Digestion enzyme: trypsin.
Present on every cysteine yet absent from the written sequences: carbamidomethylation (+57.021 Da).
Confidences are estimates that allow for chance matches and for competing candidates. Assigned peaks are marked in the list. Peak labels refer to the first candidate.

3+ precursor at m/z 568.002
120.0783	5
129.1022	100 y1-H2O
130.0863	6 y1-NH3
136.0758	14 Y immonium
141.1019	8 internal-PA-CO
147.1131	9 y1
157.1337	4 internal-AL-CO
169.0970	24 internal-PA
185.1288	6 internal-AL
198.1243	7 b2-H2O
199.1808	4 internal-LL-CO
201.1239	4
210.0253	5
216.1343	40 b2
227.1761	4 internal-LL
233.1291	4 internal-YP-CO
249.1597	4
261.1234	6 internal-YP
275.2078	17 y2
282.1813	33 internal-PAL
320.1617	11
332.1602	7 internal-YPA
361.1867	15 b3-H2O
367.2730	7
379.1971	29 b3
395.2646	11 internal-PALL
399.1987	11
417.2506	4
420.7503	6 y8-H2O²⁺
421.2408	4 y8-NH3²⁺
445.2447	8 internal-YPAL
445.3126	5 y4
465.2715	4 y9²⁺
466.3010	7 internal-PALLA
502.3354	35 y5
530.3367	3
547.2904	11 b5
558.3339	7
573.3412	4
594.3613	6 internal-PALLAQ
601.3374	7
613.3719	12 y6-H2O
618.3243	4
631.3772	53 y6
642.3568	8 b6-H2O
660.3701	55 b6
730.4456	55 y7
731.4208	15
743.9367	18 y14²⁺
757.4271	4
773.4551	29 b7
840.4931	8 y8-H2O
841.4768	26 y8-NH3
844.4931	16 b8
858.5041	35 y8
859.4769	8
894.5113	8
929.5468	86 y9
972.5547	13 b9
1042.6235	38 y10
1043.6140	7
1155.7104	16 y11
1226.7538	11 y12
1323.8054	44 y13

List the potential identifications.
{"SKYPALLAQVEGGIKK": 0.99}

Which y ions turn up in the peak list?
y1, y2, y4, y5, y6, y7, y8, y9, y10, y11, y12, y13 and y14.

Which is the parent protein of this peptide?
Translin (SMACR_06546, A0A8S8ZUJ5), residues 55 to 70.